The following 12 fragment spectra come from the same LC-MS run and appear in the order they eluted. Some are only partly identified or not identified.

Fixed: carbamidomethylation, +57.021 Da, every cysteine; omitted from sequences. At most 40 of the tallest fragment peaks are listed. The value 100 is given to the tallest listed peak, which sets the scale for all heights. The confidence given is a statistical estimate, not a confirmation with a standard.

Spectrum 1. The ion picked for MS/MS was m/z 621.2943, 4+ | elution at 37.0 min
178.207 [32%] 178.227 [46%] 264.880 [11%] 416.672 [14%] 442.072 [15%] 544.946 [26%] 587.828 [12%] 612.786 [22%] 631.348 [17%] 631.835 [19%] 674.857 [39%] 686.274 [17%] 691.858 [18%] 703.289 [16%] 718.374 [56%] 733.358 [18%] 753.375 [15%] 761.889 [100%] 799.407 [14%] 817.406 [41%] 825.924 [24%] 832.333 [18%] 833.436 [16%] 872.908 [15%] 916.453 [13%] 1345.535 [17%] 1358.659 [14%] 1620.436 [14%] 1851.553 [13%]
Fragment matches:
y7: 833.436
y9++: 587.828
y10++: 631.348
y11++: 674.857
y12++: 718.374
y13++: 761.889
y14++: 825.924
b6: 703.289
b7: 832.333
b7++: 416.672
y13-NH3++: 753.375
y14-NH3++: 817.406
Best candidate: NDKSEEEQSSSSVK(+114.04)KDETNVK (confidence 0.80); NDKSEEEQSSSSVKKDETNVK(+114.04) (confidence 0.05); something unlisted (confidence 0.15)
The fragments leave the site open.

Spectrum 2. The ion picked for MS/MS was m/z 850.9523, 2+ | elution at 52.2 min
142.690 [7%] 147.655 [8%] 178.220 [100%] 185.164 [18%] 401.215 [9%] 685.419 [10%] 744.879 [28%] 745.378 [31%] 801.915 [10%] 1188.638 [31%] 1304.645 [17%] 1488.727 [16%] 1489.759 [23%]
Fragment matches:
y9: 1188.638
y12: 1488.727
y12++: 744.879
a2: 185.164
y12++ M+1: 745.378
Best candidate: VIGQDSSEIHFK(+114.04)VK (confidence 0.50); VIGQDSSEIHFKVK(+114.04) (confidence 0.05); something unlisted (confidence 0.45)
The fragments leave the site open.

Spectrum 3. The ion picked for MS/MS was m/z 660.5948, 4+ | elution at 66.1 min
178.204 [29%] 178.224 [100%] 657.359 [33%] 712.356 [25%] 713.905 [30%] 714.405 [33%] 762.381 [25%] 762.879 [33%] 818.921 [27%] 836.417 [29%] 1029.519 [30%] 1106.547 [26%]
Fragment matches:
y9: 1029.519
y12++: 657.359
y13++: 713.905
b6: 836.417
y13++ M+1: 714.405
Best candidate: VK(+114.04)ETTYYDVLGVKPNATQEELK (confidence 0.60); something unlisted (confidence 0.40)

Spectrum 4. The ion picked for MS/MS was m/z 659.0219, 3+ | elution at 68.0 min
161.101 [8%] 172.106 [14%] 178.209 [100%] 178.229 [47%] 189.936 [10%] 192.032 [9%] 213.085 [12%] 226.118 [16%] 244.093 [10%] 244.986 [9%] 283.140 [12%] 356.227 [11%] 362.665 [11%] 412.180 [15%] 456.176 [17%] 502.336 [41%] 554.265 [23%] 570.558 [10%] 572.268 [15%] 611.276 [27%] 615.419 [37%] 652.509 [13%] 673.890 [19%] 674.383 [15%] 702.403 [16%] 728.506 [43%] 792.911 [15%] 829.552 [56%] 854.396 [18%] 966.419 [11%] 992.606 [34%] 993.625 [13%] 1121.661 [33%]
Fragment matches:
y3: 502.336
y4: 615.419
y5: 728.506
y6: 829.552
y7: 992.606
y8: 1121.661
y10++: 673.890
y11++: 702.403
b6: 572.268
b9: 854.396
b2-NH3: 213.085
b5-NH3: 456.176
b6-H2O: 554.265
b7-H2O: 611.276
b10-NH3: 966.419
internal PQ: 226.118
internal GEG: 244.093
internal GPQ: 283.140
internal LK(+114.04): 356.227
Best candidate: QTGEGVGPQEYTLLK(+114.04)LK (confidence 0.95)
Elemental formula: C87H143N23O29; Stretches of unproven order: Q1-V6, P8-Q9, K15-K17

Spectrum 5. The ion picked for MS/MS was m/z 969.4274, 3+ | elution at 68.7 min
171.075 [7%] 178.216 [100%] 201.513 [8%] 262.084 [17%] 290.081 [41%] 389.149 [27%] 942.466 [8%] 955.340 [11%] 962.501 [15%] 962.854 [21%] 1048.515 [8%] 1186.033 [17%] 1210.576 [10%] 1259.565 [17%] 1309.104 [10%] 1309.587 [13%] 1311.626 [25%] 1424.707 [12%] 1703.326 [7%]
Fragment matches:
y9: 1210.576
y10: 1311.626
y11: 1424.707
y18++: 1186.033
y19++: 1259.565
y20++: 1309.104
b2: 290.081
b3: 389.149
a2: 262.084
Best candidate: CEVFDDEEESK(+114.04)LTYTEIHQEYK (confidence 0.90)
Elemental formula: C125H184N30O48S; Stretches of unproven order: C1-E2, D5-K11, Y14-K22

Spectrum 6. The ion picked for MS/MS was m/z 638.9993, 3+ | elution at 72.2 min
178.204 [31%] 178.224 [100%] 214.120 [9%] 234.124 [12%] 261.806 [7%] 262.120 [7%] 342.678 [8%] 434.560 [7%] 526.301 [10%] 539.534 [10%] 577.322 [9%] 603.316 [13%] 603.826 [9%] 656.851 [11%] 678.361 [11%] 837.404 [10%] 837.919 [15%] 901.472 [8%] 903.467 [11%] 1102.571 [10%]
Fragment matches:
y7: 903.467
y9: 1102.571
y11++: 656.851
b2: 262.120
a2: 234.124
Best candidate: NFINNPLAQADWAAK(+114.04)K (confidence 0.85); something unlisted (confidence 0.15)
Elemental formula: C86H131N25O25; Stretches of unproven order: N1-F2, I3-N5, P6-L7, A8-Q9, A10-K16

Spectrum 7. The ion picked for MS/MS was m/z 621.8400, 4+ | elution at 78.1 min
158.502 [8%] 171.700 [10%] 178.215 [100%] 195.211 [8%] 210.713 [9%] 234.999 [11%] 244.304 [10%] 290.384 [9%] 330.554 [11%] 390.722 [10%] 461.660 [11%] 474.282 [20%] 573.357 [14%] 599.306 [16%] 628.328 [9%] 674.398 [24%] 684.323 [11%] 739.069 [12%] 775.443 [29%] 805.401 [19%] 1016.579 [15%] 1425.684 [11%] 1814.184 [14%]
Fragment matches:
y3: 474.282
y4: 573.357
y5: 674.398
y6: 775.443
y8: 1016.579
Best candidate: ASLPTLGFTHFQPAQLTTVGK(+114.04)R (confidence 0.60); something unlisted (confidence 0.40)

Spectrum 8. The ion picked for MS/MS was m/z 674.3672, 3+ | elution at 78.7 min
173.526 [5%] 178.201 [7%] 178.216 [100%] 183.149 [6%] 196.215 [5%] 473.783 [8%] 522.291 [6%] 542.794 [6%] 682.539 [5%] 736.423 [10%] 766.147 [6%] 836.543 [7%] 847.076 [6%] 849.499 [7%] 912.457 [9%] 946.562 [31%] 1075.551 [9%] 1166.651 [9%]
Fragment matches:
y4: 522.291
y6: 736.423
y7: 849.499
y8: 946.562
y8++: 473.783
y10: 1166.651
b7: 912.457
b8: 1075.551
Best candidate: K(+114.04)HSQFIGYPITLFVEK (confidence 0.90)
Elemental formula: C96H145N23O25; Stretches of unproven order: K1-I6, T11-L12, F13-K16

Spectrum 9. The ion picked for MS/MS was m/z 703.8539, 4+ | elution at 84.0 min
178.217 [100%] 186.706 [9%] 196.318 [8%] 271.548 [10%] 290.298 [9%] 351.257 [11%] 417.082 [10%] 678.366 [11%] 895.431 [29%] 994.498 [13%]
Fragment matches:
y7: 895.431
y8: 994.498
Best candidate: K(+114.04)LENLKSLDLFNCEVTNLNDYR (confidence 0.35); KLENLK(+114.04)SLDLFNCEVTNLNDYR (confidence 0.25); something unlisted (confidence 0.40)
The fragments leave the site open.

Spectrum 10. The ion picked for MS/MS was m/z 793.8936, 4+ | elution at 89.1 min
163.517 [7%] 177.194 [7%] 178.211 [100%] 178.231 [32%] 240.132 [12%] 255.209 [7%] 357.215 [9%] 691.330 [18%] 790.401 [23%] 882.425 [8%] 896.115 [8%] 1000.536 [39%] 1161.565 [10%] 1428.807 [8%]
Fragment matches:
y5: 691.330
y6: 790.401
y8: 1000.536
b4: 357.215
b3-H2O: 240.132
Best candidate: GSIVLK(+114.04)YEPDSANPDALQCPIVLCGWR (confidence 0.60); something unlisted (confidence 0.40)

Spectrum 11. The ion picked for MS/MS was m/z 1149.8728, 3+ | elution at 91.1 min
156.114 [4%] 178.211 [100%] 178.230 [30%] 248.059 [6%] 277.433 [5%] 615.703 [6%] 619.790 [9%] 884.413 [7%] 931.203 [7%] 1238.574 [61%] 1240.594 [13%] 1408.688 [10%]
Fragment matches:
y7: 884.413
y10: 1238.574
y10++: 619.790
y12: 1408.688
Best candidate: VSDYEM(+15.99)K(+114.04)LMDLDVEQLGIPEQEYSCVVK (confidence 0.30); VSDYEMK(+114.04)LM(+15.99)DLDVEQLGIPEQEYSCVVK (confidence 0.30); something unlisted (confidence 0.40)
The fragments leave the site open.

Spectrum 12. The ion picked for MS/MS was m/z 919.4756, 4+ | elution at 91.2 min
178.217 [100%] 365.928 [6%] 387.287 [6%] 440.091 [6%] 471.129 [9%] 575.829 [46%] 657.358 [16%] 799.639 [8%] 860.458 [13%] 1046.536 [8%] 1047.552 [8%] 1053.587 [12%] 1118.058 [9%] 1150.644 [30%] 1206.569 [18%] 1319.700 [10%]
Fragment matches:
y7: 657.358
y11: 1053.587
y12: 1150.644
y12++: 575.829
b7: 860.458
b8: 1046.536
b9: 1206.569
Best candidate: RTIQFVDWCPTGFK(+114.04)VGINYQPPTVVPGGDLAK (confidence 0.60); something unlisted (confidence 0.40)

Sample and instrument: Sample source (organism): Homo sapiens. The sample: strain: HEK293T; material: cells; extract: K-ε-GG ubiquitin remnant peptide enrichment. Protease for the digest: trypsin. Instrument = Orbitrap Fusion Lumos; fragmentation = HCD.